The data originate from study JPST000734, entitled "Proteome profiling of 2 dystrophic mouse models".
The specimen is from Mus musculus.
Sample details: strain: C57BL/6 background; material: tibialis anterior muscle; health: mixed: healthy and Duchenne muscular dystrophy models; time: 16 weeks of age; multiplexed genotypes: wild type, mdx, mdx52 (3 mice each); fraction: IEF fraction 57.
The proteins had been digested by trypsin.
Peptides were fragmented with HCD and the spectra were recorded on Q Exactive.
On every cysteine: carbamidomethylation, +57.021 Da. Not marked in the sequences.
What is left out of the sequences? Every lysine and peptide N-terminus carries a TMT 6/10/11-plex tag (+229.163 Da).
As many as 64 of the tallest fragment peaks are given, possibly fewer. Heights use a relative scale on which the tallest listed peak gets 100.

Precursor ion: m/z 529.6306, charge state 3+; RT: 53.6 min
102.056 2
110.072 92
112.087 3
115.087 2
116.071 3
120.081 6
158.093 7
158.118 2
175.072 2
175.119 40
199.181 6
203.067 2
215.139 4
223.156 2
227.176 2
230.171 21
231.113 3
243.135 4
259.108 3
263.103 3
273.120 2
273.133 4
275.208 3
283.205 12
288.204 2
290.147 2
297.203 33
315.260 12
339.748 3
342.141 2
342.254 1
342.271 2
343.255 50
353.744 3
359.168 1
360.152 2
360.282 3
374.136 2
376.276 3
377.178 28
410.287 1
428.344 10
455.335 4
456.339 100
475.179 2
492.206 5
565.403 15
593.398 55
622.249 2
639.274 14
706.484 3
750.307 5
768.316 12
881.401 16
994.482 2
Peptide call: LLHILEFDSDR [high]
PTMs: only the fixed ones | Formula: C69[13C]4H116N17[15N]O21 | Intensity explained: 92% | Cleavages seen: 10 of 10 | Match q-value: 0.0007 | Source protein: Phospholipid-transporting ATPase IF (Atp11b, Q6DFW5) | Order not fixed by the main ion series: none
What each peak is:
E immonium 102.056
H immonium 110.072
R-NH3 immonium 112.087
F immonium 120.081
y1-NH3 158.093
DS-CO internal 175.072
y1 175.119
IL-CO internal 199.181
DS internal 203.067
LE-CO internal 215.139
IL internal 227.176
cleaved tag 230.171
LE internal 243.135
FD internal 263.103
y2-NH3 273.120
y2 290.147
b3 2+ 297.203
a1 315.260
b1 343.255
b4 2+ 353.744
y3-H2O 359.168
y3-NH3 360.152
y3 377.178
b5 2+ 410.287
a2 428.344
b2 456.339
y4-NH3 475.179
y4 492.206
a3 565.403
b3 593.398
y5-NH3 622.249
y5 639.274
b4 706.484
y6-H2O 750.307
y6 768.316
y7 881.401
y8 994.482